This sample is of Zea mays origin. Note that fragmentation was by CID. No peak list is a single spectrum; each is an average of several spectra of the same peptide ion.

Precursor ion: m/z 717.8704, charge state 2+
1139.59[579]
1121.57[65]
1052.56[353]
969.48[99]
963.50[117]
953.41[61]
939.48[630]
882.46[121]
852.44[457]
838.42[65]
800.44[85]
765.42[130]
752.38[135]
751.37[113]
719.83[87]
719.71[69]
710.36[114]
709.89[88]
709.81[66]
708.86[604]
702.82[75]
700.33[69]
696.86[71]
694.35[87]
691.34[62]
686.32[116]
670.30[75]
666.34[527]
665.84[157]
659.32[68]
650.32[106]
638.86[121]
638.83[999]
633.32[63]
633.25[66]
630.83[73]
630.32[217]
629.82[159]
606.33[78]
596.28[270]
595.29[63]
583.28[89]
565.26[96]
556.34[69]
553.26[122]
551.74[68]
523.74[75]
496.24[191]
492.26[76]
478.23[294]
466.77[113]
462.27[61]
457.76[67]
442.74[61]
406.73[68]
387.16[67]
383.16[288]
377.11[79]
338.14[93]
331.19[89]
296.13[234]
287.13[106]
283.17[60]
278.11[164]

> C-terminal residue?
R, that is, arginine.

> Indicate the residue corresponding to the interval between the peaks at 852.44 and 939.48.
The interval measures 87.04 and matches serine (S), residue mass 87.03.

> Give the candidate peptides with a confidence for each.
SAHSLSSVLSQYR
Conf.: 99%
Close rivals: -

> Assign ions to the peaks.
y11²⁺ 638.83
y8 939.48
precursor-H2O²⁺ 708.86
y10 1139.59
y5 666.34
y7 852.44
y9 1052.56
b5-H2O 478.23
b4 383.16
b3 296.13
y11-NH3²⁺ 630.32
b5 496.24
b3-H2O 278.11
y11-H2O²⁺ 629.82
y12-NH3²⁺ 665.84
y6 765.42
y4 553.26
b9 882.46
b8-H2O 751.37
b10 969.48
b6-H2O 565.26
b6 583.28
b7 670.30
y10-H2O 1121.57

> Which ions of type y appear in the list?
y4, y5, y6, y7, y8, y9, y10 and y11.

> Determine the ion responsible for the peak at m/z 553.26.
The ion at m/z 553.26 is y4, corresponding to the last 4 residues (SQYR), charge 1+.